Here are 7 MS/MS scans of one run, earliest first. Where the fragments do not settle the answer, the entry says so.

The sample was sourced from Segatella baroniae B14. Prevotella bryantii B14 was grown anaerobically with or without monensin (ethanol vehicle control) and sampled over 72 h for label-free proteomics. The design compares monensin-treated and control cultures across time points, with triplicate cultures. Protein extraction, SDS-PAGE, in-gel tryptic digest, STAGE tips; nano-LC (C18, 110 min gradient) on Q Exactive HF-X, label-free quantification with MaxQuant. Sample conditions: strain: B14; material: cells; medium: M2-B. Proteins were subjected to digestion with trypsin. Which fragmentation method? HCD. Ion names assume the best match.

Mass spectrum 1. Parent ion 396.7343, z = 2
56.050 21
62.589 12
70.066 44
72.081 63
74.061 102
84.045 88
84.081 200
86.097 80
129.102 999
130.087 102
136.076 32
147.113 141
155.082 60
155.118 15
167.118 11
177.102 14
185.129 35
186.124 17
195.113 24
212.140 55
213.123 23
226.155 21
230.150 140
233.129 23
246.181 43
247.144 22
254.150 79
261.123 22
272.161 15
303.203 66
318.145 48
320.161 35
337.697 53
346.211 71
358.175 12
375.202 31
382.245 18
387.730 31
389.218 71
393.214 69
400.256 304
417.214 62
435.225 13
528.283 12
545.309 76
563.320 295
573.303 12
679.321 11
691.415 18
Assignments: {"immonium P": 70.066, "immonium V": 72.081, "a1": 74.061, "immonium K-NH3": 84.081, "y1-H2O": 129.102, "y1-NH3": 130.087, "immonium Y": 136.076, "y1": 147.113, "PG internal": 155.082, "b2-H2O": 212.140, "b2-NH3": 213.123, "b2": 230.150, "YP-CO internal": 233.129, "y2": 246.181, "PGV internal": 254.150, "YP internal": 261.123, "y3": 303.203, "YPG internal": 318.145, "y6-NH3++": 337.697, "y6++": 346.211, "b3-H2O": 375.202, "y4-H2O": 382.245, "prec-H2O++": 387.730, "KYP internal": 389.218, "b3": 393.214, "y4": 400.256, "YPGV internal": 417.214, "y5": 563.320, "y6": 691.415}
Peptide matches:
1. TKYPGVK (confident)
PTMs: none
Calculated mass: 791.4541 Da
Precursor error: -0.1 ppm
Intensity explained: 86%
Protein match: Uncharacterized protein (PBR_2624, D8DYX9)
Species: Segatella baroniae

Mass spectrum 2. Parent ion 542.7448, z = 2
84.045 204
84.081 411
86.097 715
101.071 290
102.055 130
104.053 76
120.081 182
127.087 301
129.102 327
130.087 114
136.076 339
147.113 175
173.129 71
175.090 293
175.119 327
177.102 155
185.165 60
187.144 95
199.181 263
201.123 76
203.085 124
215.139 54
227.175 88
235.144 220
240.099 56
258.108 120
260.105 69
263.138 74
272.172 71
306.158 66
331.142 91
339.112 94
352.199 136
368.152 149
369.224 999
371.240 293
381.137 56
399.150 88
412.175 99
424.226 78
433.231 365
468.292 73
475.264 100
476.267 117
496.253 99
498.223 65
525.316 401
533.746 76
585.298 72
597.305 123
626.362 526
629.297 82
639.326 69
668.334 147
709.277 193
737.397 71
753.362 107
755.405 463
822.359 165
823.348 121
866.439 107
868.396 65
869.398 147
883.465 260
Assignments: {"immonium K-NH3": 84.081, "immonium L/I": 86.097, "y1-H2O": 129.102, "y1-NH3": 130.087, "immonium Y": 136.076, "y1": 147.113, "a2": 235.144, "b2": 263.138, "prec-H2O++": 533.746, "y6": 709.277, "y7": 822.359}
Peptide matches:
1. VYLGC[Propionamide]NC[Carbamidomethyl]GK (doubtful)

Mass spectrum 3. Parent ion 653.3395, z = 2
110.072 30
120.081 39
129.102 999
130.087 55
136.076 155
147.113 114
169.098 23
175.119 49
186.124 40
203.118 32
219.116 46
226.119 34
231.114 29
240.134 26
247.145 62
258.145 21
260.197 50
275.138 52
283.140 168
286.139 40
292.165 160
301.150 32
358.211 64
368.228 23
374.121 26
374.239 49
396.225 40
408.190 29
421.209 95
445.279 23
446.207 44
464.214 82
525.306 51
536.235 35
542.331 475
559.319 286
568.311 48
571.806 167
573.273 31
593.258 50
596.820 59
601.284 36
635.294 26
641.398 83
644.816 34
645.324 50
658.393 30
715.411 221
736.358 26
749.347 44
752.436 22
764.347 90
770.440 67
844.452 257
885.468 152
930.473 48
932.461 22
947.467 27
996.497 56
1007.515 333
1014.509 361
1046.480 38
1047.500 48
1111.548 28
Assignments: {"y1-H2O": 129.102, "y1-NH3": 130.087, "immonium Y": 136.076, "y1": 147.113, "y2": 260.197, "b2-NH3": 275.138, "PAN internal": 283.140, "b2": 292.165, "EDE internal": 374.121, "y3": 374.239, "PANL internal": 396.225, "b3": 421.209, "y4": 445.279, "y5-NH3": 525.306, "b4": 536.235, "y5": 542.331, "y10++": 571.806, "y6": 641.398, "y7-H2O": 752.436, "b6": 764.347, "y7": 770.440, "y8": 885.468, "y9-H2O": 996.497, "y9": 1014.509, "b9": 1046.480}
Peptide matches:
1. YKEDEVPANLK (confident)
PTMs: none
Calculated mass: 1304.6612 Da
Precursor error: +2.5 ppm
Intensity explained: 59%
Protein match: Outer membrane protein (PBR_0330, D8DXY1)
Species: Segatella baroniae

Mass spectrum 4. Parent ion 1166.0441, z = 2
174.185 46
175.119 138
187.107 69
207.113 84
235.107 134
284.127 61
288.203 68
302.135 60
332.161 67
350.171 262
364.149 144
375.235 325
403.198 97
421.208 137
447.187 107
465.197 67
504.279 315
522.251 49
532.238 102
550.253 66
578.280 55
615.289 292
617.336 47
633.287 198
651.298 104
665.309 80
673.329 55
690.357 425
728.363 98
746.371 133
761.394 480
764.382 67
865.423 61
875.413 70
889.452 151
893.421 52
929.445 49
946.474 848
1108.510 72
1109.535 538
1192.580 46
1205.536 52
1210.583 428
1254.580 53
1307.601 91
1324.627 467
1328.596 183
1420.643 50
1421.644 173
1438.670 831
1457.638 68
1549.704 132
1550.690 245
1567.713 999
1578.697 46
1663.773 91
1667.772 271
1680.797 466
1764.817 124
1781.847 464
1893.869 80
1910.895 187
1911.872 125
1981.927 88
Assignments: {"y1": 175.119, "b2": 187.107, "YA-CO internal": 207.113, "YA internal": 235.107, "AET-H2O internal": 284.127, "y2": 288.203, "AET internal": 302.135, "b3-H2O": 332.161, "b3": 350.171, "YAE internal": 364.149, "y3": 375.235, "b4-H2O": 403.198, "b4": 421.208, "YAET internal": 465.197, "y4": 504.279, "b5-H2O": 532.238, "b5": 550.253, "b6-H2O": 633.287, "b6": 651.298, "y5-NH3": 673.329, "y5": 690.357, "b7-H2O": 746.371, "y6": 761.394, "b7": 764.382, "b8-H2O": 875.413, "y7": 889.452, "b8": 893.421, "y8-NH3": 929.445, "y8": 946.474, "y9": 1109.535, "y10-H2O": 1192.580, "b11-NH3": 1205.536, "y10": 1210.583, "y11-NH3": 1307.601, "y11": 1324.627, "y12-NH3": 1421.644, "y12": 1438.670, "y13-H2O": 1549.704, "y13-NH3": 1550.690, "y13": 1567.713, "y14-NH3": 1663.773, "y14": 1680.797, "y15-NH3": 1764.817, "y15": 1781.847, "y16-NH3": 1893.869, "y16": 1910.895, "y17": 1981.927}
Peptide matches:
1. SVYAETLENNTYGQAWESLR (confident)
PTMs: none
Calculated mass: 2330.0815 Da
Precursor error: -3.4 ppm
Intensity explained: 86%
Protein match: Uncharacterized protein (PBR_0146, D8DXW1)
Species: Segatella baroniae

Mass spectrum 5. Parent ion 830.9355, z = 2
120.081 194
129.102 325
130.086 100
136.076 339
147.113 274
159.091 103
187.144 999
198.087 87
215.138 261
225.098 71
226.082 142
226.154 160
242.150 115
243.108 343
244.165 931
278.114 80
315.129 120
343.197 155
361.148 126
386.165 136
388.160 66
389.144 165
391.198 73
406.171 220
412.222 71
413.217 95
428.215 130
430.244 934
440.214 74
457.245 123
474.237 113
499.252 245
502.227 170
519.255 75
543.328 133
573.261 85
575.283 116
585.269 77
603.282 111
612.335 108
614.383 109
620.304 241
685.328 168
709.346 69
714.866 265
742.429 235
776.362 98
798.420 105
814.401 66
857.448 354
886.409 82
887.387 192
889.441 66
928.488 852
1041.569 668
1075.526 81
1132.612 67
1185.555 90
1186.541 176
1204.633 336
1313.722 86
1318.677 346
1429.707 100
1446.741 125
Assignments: {"y1-H2O": 129.102, "y1-NH3": 130.086, "immonium Y": 136.076, "y1": 147.113, "immonium W": 159.091, "a2": 187.144, "b2": 215.138, "y2-H2O": 226.154, "IQ internal": 242.150, "QN internal": 243.108, "y2": 244.165, "NY internal": 278.114, "ADQ internal": 315.129, "b3": 343.197, "ADQA internal": 386.165, "NYL internal": 391.198, "QNY internal": 406.171, "y3-NH3": 413.217, "LADQ internal": 428.215, "y3": 430.244, "b4-NH3": 440.214, "b4": 457.245, "IQNY internal": 519.255, "y4": 543.328, "b5-NH3": 603.282, "b5": 620.304, "y12-H2O++": 714.866, "y6": 742.429, "y7": 857.448, "y8": 928.488, "y9": 1041.569, "y10": 1204.633, "y11": 1318.677, "y12-NH3": 1429.707, "y12": 1446.741}
Peptide matches:
1. TIQNYLADQAIWPK (confident)
PTMs: none
Calculated mass: 1659.8621 Da
Precursor error: -3.4 ppm
Intensity explained: 75%
Protein match: succinate dehydrogenase (PBR_0059, D8DXM6)
Species: Segatella baroniae

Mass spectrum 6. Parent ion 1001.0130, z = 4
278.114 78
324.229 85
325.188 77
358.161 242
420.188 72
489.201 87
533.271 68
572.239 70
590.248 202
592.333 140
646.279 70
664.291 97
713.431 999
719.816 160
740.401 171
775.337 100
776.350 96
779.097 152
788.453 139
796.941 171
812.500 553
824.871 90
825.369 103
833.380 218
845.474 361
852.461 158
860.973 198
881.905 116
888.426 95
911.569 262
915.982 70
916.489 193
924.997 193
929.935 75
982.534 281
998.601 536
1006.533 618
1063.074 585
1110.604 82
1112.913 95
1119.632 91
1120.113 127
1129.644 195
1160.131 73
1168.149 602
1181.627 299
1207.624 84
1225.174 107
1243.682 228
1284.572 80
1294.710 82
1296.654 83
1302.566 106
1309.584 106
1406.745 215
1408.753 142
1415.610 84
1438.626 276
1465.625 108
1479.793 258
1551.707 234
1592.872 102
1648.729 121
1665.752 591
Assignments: {"YN internal": 278.114, "PII internal": 324.229, "LNP internal": 325.188, "DEL internal": 358.161, "YQQ internal": 420.188, "IYQQ internal": 533.271, "y6": 592.333, "b6-H2O": 646.279, "b6": 664.291, "b12++": 719.816, "y15++": 740.401, "PNRYDE internal": 775.337, "b13++": 776.350, "y22+++": 779.097, "y8": 788.453, "y16++": 796.941, "b14-NH3++": 824.871, "b14-NH3++ 13C": 825.369, "b14++": 833.380, "y9": 845.474, "y17-NH3++": 852.461, "y17++": 860.973, "b15++": 881.905, "y18-NH3++": 916.489, "y18++": 924.997, "b16-NH3++": 929.935, "y10": 982.534, "y19++": 1006.533, "y20++": 1063.074, "y30+++": 1112.913, "y22++": 1168.149, "y12": 1181.627, "y23++": 1225.174, "y13": 1294.710, "b22++": 1296.654, "b11": 1309.584, "y14": 1408.753, "b12": 1438.626, "y15": 1479.793, "b13": 1551.707, "y16": 1592.872, "b14-NH3": 1648.729, "b14": 1665.752}
Peptide matches:
1. ISYNADPNRYDELNPIIYQQIANIAQHGPVSSSLAK picked at isotope +1 (confident)
PTMs: none
Calculated mass: 3999.0126 Da
Intensity explained: 65%
Protein match: Peptidase, M16 family (PBR_0432, D8DUF2)
Species: Segatella baroniae

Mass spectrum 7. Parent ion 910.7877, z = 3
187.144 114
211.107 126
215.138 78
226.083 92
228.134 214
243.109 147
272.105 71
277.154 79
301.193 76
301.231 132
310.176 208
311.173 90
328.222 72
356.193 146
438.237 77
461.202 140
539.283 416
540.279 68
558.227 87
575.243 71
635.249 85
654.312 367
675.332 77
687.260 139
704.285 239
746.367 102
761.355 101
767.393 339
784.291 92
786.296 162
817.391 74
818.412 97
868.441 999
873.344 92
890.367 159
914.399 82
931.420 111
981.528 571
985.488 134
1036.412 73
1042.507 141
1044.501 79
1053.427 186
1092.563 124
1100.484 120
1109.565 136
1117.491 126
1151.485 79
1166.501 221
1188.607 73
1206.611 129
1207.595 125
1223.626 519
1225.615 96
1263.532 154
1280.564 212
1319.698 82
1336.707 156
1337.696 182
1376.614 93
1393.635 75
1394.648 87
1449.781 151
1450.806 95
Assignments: {"LT-CO internal": 187.144, "b2-NH3": 211.107, "LT internal": 215.138, "b2": 228.134, "NQ internal": 243.109, "YL internal": 277.154, "y2": 310.176, "LTL internal": 328.222, "LNQ internal": 356.193, "y3": 438.237, "PSFE internal": 461.202, "y4": 539.283, "PSFEN internal": 575.243, "y5": 654.312, "PSFENE internal": 704.285, "y6": 767.393, "y7": 868.441, "b8-NH3": 914.399, "b8": 931.420, "y8": 981.528, "y9-NH3": 1092.563, "b9-NH3": 1100.484, "y9": 1109.565, "b9": 1117.491, "y10-NH3": 1206.611, "y10": 1223.626, "b10-NH3": 1263.532, "b10": 1280.564, "y11-NH3": 1319.698, "y11": 1336.707, "b11-NH3": 1376.614, "b11": 1393.635, "b11 13C": 1394.648, "y12": 1449.781}
Peptide matches:
1. LNPSFENEWYLLNQLTLDTQYK picked at isotope +1 (confident)
PTMs: none
Calculated mass: 2728.3384 Da
Intensity explained: 67%
Protein match: Putative RagB/SusD domain protein (PBR_0605, D8DZJ9)
Species: Segatella baroniae